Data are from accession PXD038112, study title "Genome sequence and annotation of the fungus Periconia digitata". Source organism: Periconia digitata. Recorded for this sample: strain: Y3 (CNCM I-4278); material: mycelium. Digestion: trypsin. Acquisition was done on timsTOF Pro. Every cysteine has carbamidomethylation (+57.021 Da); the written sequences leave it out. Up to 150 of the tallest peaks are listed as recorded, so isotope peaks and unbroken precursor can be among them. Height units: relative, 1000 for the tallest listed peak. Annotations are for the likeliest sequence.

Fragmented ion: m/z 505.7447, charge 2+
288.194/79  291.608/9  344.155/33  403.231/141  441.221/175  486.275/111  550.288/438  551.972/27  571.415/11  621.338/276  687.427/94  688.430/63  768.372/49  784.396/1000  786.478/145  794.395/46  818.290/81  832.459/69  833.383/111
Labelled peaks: 403.231 y3, 550.288 y4, 621.338 y5, 784.396 y6, 441.221 y7++
Interpretation: EPYAFDIR
Estimated probability: 99%
Chemical formula: C47H67N11O14; Monoisotopic mass: 1009.4869 Da; Error: -11.9 ppm; Explained intensity: 69%; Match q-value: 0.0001; Source protein: PhoD-like phosphatase metallophosphatase domain-containing protein (PDIGIT_LOCUS3056, A0A9W4U6P3); Neutral mass: 1009.475 Da